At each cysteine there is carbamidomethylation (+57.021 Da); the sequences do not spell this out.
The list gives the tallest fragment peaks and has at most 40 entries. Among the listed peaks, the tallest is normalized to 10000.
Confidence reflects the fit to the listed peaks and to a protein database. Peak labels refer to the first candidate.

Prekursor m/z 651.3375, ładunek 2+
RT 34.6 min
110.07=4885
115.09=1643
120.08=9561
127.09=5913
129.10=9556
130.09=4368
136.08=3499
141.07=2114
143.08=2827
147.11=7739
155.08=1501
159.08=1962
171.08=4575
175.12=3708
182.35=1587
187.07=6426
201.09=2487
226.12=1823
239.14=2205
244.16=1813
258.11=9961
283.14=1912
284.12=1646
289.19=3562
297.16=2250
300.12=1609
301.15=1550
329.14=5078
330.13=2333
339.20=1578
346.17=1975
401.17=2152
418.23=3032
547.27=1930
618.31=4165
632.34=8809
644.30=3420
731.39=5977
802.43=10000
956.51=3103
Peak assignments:
147.11 y1+
289.19 y3+
418.23 y4+
547.27 y5+
618.31 y6+
731.39 y7+
802.43 y8+
187.07 b2+
258.11 b3+
329.14 b4+
129.10 y1-H2O+
130.09 y1-NH3+
956.51 y9-NH3+
159.08 a2+
301.15 a4+
115.09 int. AA-CO
143.08 int. AA
201.09 int. AE
330.13 int. AEE
401.17 int. AEEA
Ranked matches:
* ADAAK[+43.0058]ALAEEAAK: firm
Mass error: -1.4 ppm
Share of listed intensity explained: 58%
Cleavages seen: 10 of 12
Source protein: Laminin subunit gamma-1 (LAMC1, P11047)
Location: 1342-1354
Taxon: Homo sapiens
Precursor neutral mass: 1300.660 Da
Order not shown by the fragments: A1-D2

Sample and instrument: The biological material was derived from Homo sapiens. Sample details: clinical group: histologically normal; time: adult; material: lung; extract: SDS-PAGE gel protein fractionation; method: gel fractionation, LTQ Orbitrap Velos; fraction: 03. Enzyme used for proteolysis: trypsin. Ions fragmented via HCD.